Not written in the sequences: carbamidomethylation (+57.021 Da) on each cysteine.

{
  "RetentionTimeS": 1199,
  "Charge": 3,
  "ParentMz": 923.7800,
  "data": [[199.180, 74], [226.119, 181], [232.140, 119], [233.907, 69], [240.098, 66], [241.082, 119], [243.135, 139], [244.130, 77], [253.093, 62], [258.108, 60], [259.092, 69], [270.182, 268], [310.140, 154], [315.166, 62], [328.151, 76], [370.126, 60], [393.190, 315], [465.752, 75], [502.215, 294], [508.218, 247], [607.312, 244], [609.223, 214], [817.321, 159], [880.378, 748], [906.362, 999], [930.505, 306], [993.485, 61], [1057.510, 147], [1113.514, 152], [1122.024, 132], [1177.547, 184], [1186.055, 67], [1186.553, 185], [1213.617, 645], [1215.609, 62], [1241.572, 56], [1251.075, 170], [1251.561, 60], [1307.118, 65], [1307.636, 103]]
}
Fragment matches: 1213.617 y11; 930.505 y8; 270.182 b2; 607.312 y11²⁺; 1186.553 y21²⁺ 13C; 1177.547 y21-NH3²⁺; 1113.514 y20-NH3²⁺; 1057.510 y19²⁺; 1122.024 y20²⁺; 232.140 y2; 465.752 y8²⁺; 1186.055 y21²⁺; 1307.118 y23²⁺; 1241.572 y22-H2O²⁺
Match: [Carbamyl]-ILEQEEEEEQAGKPGEPSKKEEGR, 90%
Modifications: carbamylation on the N-terminus
Precursor mass error: +2.9 ppm
Explained intensity: 36%
Protein match: Serrate RNA effector molecule homolog (SRRT, Q9BXP5)
Location: 267-290
Organism: Homo sapiens
Measured neutral mass: 2768.318 Da
Residues the ladder does not order: E6-K13, P14-E16, P17-E22, G23-R24

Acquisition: Sample from Homo sapiens. The sample: material: lung tissue; clinical group: lung squamous cell carcinoma tumor; method: label-free LC-MS/MS, Q Exactive, basic reversed-phase fractionation; fraction: bRPLC fraction 07. enzyme=trypsin. Ion dissociation was performed by HCD.